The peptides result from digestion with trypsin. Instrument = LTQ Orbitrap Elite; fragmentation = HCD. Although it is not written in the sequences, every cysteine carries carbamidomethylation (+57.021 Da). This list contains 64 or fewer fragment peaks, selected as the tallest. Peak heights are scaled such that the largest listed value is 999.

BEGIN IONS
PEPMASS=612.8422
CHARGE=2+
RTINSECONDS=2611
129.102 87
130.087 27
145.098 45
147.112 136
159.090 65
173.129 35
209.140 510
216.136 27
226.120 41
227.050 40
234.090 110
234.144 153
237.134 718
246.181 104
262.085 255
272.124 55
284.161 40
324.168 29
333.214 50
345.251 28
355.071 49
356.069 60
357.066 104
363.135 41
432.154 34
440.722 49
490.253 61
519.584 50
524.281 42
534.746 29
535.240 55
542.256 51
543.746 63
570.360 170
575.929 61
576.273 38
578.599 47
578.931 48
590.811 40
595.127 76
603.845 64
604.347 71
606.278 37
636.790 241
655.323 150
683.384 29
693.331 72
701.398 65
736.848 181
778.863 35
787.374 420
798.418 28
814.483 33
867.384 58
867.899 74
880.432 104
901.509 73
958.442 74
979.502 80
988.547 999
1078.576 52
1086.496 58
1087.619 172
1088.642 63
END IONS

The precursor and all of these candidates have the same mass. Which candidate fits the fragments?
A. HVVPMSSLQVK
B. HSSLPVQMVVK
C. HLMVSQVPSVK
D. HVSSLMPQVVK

Answer: D, HVSSLMPQVVK. The b and y ion matches total 8 for A, 10 for B, 7 for C and 18 for D.

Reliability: 99%
Fragment assignments:
y1	147.11
y2	246.18
y3	345.25
y5	570.36
y6	701.40
y7	814.48
y8	901.51
y9	988.55
y10	1087.62
b2	237.13
b3	324.17
b5	524.28
b6	655.32
b8	880.43
b8²⁺	440.72
b9	979.50
b9²⁺	490.25
b10	1078.58
y1-H2O	129.10
y1-NH3	130.09
a2	209.14
PQ internal	226.12